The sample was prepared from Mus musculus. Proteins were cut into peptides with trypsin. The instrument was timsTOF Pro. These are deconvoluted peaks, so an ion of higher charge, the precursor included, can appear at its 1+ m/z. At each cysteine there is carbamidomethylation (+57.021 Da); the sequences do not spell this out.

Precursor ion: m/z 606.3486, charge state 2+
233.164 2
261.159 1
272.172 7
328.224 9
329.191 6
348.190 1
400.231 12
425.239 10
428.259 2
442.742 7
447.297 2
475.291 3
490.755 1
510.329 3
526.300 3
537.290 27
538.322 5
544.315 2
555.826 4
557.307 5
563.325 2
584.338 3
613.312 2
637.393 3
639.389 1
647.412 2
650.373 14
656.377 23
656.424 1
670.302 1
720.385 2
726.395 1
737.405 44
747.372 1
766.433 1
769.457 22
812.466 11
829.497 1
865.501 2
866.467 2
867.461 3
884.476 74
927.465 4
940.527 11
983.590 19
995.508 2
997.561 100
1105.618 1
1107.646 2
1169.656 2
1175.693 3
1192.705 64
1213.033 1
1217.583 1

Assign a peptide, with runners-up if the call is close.
* TIIFSIHQPR (0.99)

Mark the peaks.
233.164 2 internal-IF-CO
261.159 1 internal-IF
272.172 7 y2
328.224 9 b3
329.191 6 ?
348.190 1 internal-IFS
400.231 12 y3
425.239 10 ?
428.259 2 ?
442.742 7 y7++
447.297 2 a4
475.291 3 b4
490.755 1 ?
510.329 3 ?
526.300 3 ?
537.290 27 y4
538.322 5 ?
544.315 2 b5-H2O
555.826 4 y9++
557.307 5 ?
563.325 2 ?
584.338 3 ?
613.312 2 ?
637.393 3 ?
639.389 1 ?
647.412 2 ?
650.373 14 y5
656.377 23 ?
656.424 1 ?
670.302 1 ?
720.385 2 y6-NH3
726.395 1 ?
737.405 44 y6
747.372 1 ?
766.433 1 ?
769.457 22 ?
812.466 11 b7
829.497 1 ?
865.501 2 ?
866.467 2 y7-H2O
867.461 3 ?
884.476 74 y7
927.465 4 ?
940.527 11 b8
983.590 19 ?
995.508 2 ?
997.561 100 y8
1105.618 1 ?
1107.646 2 ?
1169.656 2 ?
1175.693 3 ?
1192.705 64 ?
1213.033 1 ?
1217.583 1 ?